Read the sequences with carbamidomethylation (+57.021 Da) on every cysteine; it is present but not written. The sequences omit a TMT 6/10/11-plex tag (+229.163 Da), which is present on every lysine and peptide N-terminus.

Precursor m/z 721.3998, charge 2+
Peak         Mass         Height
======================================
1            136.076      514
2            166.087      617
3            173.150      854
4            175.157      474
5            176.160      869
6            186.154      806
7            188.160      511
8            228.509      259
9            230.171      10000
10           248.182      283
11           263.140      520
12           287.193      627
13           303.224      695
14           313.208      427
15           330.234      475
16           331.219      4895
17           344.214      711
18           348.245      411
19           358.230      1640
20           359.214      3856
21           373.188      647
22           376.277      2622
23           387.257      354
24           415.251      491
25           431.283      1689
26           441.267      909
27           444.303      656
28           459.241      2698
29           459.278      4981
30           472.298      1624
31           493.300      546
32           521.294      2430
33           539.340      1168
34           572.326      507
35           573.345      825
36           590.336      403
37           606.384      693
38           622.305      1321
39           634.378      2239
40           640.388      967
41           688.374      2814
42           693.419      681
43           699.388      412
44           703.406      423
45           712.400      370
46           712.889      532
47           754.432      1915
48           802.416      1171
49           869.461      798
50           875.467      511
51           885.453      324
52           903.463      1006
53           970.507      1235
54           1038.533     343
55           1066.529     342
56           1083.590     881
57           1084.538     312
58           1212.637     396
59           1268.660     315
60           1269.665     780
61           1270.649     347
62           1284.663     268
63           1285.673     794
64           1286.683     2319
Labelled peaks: 376.277 (y1 +K), 539.340 (y2 +Y), 640.388 (y3 +T), 754.432 (y4 +N), 869.461 (y5 +D), 970.507 (y6 +T), 1083.590 (y7 +L), 359.214 (b1 +E), 472.298 (b2 +L), 573.345 (b3 +T), 688.374 (b4 +D), 802.416 (b5 +N), 903.463 (b6 +T), 1066.529 (b7 +Y), 885.453 (b6-H2O), 331.219 (a1), 444.303 (a2), 875.467 (a6), 1038.533 (a7), 712.400 (p-H2O²⁺), 712.889 (p-NH3²⁺), 136.076 (imm. Y), 230.171 (tag ion)
Candidates, best first:
  ELTDNTYK | 99%
PTMs: only the fixed ones
Formula: C58[13C]8H106N12[15N]2O21
Calculated monoisotopic mass: 1440.7866 Da
Error: -1.1 ppm
Explained intensity: 51%
Backbone bonds with an ion: 7 of 7
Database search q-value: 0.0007
Source protein: Suppressor protein SRP40 (SRP40, P32583)
Location: 349-356
Precursor neutral mass: 1440.785 Da
Peptide ends: one end was not made by the enzyme
Stretches of unproven order: none

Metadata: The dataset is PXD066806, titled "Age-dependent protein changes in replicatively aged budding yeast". Sample organism: Saccharomyces cerevisiae. Nuclei isolated with a kit, bead-beaten in urea buffer, reduced, alkylated, methanol/chloroform precipitated, trypsin digested, C18 desalted, TMT labelled and pooled; nano C18 LC, 2 h gradient, Q Exactive HF-X, HCD MS2. Sample conditions: strain: BY4743 (diploid); material: isolated nuclei. Protease: trypsin.